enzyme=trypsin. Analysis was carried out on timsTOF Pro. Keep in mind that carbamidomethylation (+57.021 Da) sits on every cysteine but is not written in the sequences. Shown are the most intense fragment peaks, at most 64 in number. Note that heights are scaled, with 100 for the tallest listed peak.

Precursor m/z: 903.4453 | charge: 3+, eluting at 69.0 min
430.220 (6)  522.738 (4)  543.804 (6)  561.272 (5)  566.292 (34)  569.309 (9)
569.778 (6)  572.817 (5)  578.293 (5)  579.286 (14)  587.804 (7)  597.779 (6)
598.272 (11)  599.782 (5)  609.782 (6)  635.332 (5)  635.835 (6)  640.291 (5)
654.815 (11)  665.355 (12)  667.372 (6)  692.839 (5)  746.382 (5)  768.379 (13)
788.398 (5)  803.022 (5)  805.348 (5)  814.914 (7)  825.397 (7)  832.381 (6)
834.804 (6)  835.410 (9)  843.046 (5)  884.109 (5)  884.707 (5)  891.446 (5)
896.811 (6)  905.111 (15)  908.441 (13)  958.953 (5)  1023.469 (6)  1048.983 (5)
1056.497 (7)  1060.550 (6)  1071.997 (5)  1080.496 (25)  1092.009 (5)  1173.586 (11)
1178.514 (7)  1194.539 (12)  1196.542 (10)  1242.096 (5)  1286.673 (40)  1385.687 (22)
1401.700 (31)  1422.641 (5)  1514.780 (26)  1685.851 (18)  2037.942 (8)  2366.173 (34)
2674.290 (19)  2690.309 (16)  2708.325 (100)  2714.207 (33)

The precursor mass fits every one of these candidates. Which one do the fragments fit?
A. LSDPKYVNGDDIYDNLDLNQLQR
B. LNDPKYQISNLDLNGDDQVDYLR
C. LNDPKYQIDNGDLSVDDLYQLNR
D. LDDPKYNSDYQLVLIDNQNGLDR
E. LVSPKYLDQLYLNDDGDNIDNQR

Candidate B. Series b and y, matched ions: 0 for A, 18 for B, 2 for C, 0 for D and 0 for E.

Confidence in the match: 99%
Annotated peaks: 566.292 (y4), 665.355 (y5), 908.441 (y7), 1023.469 (y8), 1080.496 (y9), 1194.539 (y10), 597.779 (y10²⁺), 1422.641 (y12), 768.379 (y13²⁺), 825.397 (y14²⁺), 2366.173 (y20), 430.220 (b7²⁺), 1173.586 (b10), 1286.673 (b11), 1401.700 (b12), 1514.780 (b13), 814.914 (b14²⁺), 1685.851 (b15), 578.293 (b10-H2O²⁺), 635.332 (b11-NH3²⁺), 692.839 (b12-NH3²⁺), 2708.325 (precursor), 635.835 (b11-NH3²⁺ M+1)